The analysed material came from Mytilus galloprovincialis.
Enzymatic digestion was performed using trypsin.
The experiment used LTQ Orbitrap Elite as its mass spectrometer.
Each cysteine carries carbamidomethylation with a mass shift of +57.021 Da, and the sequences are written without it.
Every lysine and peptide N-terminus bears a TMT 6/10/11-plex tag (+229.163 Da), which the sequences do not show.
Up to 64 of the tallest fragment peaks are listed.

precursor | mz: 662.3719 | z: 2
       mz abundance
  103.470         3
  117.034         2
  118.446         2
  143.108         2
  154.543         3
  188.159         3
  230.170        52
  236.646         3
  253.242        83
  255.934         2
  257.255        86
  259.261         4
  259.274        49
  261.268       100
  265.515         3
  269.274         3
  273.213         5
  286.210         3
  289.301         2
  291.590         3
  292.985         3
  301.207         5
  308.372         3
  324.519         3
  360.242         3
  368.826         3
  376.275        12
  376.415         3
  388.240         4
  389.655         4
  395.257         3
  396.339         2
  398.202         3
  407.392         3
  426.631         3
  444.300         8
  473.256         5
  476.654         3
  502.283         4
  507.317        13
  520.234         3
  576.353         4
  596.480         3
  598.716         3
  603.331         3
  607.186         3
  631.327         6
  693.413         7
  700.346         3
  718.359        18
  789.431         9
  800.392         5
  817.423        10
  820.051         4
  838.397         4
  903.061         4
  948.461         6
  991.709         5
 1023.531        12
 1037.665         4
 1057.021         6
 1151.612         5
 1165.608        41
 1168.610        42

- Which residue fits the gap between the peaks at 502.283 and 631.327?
  The distance between the peaks is 129.044, which fits the residue mass of glutamate (E), 129.043.

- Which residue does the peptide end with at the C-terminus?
  That is lysine (K).

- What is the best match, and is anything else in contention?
  ASNESVMK (high, 99%)

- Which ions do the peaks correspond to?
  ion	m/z
intact tag	230.170
a1	273.213
b1	301.207
a2	360.242
y1	376.275
b2	388.240
b3	502.283
y2	507.317
a4	603.331
b4	631.327
y4	693.413
b5-H2O	700.346
b5	718.359
a6	789.431
b6-NH3	800.392
b6	817.423
b7	948.461
y7	1023.531

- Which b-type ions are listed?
  b1, b2, b3, b4, b5, b6 and b7.

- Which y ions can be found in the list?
  y1, y2, y4 and y7.

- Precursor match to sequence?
  Expected m/z 662.3708; deviation +1.7 ppm.